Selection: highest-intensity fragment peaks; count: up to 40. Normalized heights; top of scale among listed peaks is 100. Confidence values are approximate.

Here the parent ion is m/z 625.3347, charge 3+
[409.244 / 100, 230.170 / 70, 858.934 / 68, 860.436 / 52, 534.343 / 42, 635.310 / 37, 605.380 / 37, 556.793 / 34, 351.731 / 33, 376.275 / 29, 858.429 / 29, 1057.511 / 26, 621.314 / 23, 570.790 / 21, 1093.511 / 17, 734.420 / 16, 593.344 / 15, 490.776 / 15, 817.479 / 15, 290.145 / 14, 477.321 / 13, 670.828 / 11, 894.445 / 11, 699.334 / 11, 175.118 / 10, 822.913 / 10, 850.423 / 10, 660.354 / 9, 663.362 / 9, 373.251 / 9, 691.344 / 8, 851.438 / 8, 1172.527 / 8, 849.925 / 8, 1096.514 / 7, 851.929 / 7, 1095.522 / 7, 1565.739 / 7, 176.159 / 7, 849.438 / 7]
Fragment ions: 230.170 whole tag, 351.731 b2++, 376.275 y1+, 409.244 b3++, 477.321 y2+, 490.776 b4++, 534.343 y3+, 570.790 b5++, 605.380 y4+, 635.310 b6++, 670.828 b7++, 699.334 b8++, 734.420 y5+, 817.479 b3+, 894.445 y6+, 1057.511 y7+, 1172.527 y8+
Candidate sequences:
1. (tmt)-K(tmt)DDYC(cam)EAGTK(tmt) (0.99)
PTMs: a TMT 6/10/11-plex tag on the N-terminus, a TMT 6/10/11-plex tag on K1, carbamidomethylation on C5 and a TMT 6/10/11-plex tag on K10
Matched intensity: 57%
Bonds covered: 8 of 9
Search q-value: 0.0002
Order not fixed by the main ion series: K1-D2

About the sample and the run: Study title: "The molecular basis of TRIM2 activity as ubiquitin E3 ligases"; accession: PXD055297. Species listed for the study: Homo sapiens and Mus musculus. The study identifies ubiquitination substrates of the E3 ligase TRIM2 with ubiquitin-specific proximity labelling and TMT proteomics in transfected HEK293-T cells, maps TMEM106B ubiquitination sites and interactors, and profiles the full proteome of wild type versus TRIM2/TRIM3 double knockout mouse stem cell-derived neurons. The sample: method: TMT isobaric labelling, high pH reversed-phase fractionation, nanoLC-MS/MS DDA; fraction: fraction 10. The protein sample was treated with trypsin for digestion. Peptides were fragmented with HCD.